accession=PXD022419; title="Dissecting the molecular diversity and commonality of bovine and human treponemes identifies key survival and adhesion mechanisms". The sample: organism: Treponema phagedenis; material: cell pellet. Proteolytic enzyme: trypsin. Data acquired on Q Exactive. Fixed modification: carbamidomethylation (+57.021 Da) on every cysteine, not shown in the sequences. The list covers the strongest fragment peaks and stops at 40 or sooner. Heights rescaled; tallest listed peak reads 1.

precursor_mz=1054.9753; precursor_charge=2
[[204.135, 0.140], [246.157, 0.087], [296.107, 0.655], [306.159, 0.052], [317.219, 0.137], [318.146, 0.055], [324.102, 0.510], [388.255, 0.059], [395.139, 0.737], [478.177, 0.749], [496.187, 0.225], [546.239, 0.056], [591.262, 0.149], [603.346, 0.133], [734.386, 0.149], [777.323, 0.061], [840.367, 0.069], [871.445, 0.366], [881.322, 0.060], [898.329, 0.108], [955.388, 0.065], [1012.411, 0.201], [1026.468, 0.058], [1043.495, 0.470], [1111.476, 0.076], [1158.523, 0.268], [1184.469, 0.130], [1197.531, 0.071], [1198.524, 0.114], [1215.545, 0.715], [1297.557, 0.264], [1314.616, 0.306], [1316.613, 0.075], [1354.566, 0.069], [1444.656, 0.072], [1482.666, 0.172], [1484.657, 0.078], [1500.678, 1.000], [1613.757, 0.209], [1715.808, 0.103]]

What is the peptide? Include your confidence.
CYATIGEVGN[Deamidated]GDHMNTALGK
Probability correct: 99%

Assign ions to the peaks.
- 204.135: y2
- 296.107: a2
- 317.219: y3
- 324.102: b2
- 388.255: y4
- 395.139: b3
- 478.177: b4-H2O
- 496.187: b4
- 591.262: b5-H2O
- 603.346: y6
- 734.386: y7
- 777.323: b7-H2O
- 871.445: y8
- 1026.468: y10-NH3
- 1043.495: y10
- 1158.523: y11
- 1197.531: y12-H2O
- 1198.524: y12-NH3
- 1215.545: y12
- 1314.616: y13
- 1482.666: y15-H2O
- 1500.678: y15
- 1613.757: y16

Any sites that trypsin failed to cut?
No.

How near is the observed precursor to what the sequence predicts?
The theoretical value, m/z 1054.9724, yields a relative error of +2.7 ppm.